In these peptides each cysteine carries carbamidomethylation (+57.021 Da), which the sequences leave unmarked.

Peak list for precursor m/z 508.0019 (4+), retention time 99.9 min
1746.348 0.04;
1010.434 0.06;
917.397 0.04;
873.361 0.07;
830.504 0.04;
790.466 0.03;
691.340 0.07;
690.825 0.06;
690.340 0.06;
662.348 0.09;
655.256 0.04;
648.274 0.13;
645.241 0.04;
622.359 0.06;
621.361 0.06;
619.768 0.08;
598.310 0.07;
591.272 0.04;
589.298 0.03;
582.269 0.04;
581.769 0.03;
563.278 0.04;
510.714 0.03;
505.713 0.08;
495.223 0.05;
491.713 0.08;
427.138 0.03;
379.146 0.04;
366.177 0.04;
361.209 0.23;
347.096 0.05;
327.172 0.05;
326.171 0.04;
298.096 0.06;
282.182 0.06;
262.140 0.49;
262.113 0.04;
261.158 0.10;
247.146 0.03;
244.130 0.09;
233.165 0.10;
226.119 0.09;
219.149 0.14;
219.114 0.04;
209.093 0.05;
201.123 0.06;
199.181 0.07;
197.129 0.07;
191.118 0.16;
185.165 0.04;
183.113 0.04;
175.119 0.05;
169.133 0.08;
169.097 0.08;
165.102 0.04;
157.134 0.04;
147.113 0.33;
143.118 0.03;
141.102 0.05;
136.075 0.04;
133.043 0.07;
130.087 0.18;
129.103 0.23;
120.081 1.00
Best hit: AFCHEIDHLDGILFVDK
ID confidence: 99%
Next best: none close
Mods: only the fixed ones; Chemical formula: C92H137N23O27S; Theoretical neutral mass: 2027.9775 Da; Error: +0.5 ppm; Explained intensity: 63%; Bond coverage: 11 of 16; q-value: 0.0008; Neutral mass: 2027.978 Da
Matched peaks:
147.113  y1
262.140  y2
361.209  y3
621.361  y5
219.114  b2
379.146  b3
645.241  b5
873.361  b7
1010.434  b8
505.713  b8(2+)
619.768  b10(2+)
648.274  b11(2+)
129.103  y1-H2O
130.087  y1-NH3
244.130  y2-H2O
191.118  a2
219.149  internal FV-CO
247.146  internal FV
298.096  internal CH
366.177  internal IDH
427.138  internal CHE
495.223  internal HEID
120.081  Imm-F
133.043  Imm-C(cam)

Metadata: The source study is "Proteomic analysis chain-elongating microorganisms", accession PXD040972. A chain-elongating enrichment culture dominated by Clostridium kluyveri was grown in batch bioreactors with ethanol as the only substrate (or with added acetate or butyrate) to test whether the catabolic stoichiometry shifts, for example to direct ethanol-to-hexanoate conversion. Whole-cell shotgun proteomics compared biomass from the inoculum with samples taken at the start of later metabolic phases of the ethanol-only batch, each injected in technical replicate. Digest: trypsin. For these measurements the instrument was Q Exactive and fragmentation was done by HCD.